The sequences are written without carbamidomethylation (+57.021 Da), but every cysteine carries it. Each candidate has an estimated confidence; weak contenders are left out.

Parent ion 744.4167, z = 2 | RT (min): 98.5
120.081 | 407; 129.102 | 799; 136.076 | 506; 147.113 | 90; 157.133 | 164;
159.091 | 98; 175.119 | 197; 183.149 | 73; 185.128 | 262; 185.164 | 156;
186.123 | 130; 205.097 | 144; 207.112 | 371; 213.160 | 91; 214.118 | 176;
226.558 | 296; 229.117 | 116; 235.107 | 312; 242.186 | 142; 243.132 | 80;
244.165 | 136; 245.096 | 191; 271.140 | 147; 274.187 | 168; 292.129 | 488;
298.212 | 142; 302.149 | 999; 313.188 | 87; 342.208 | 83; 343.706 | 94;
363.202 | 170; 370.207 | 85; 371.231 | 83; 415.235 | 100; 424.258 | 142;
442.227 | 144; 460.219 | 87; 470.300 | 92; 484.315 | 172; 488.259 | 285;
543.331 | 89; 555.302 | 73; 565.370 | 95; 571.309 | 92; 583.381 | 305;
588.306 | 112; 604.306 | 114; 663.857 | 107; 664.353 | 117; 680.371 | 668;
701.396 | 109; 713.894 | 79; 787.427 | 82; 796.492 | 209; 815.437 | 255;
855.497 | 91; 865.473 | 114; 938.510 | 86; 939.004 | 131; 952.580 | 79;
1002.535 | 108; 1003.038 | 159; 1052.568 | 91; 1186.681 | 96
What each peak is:
  205.10 y1
  302.15 y2
  415.24 y3
  543.33 y4
  235.11 b2
  292.13 b3
  604.31 b6
  1186.68 b11
  207.11 a2
  271.14 internal GVN
  313.19 internal VNV
  370.21 internal GVNV
  371.23 internal EIK
  442.23 internal NVVE
  470.30 internal VEIK
  484.32 internal EIKL
  136.08 imm Y
  159.09 imm W
Candidate: AYGVNVVEIKLPW
Assignment confidence: 99%
Precursor mass error: +0.3 ppm
Share of listed intensity explained: 34%
Organism: Fervidobacterium pennivorans
Observed mass: 1486.819 Da
Order not shown by the fragments: A1-Y2, V4-V6, V7-I9

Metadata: In terms of species, the sample is from Fervidobacterium pennivorans DSM 9078. Conditions of this sample: strain: DSM 9078; genome: CP003260. Enzyme used for proteolysis: trypsin. Analysis was carried out on Orbitrap Exploris 480.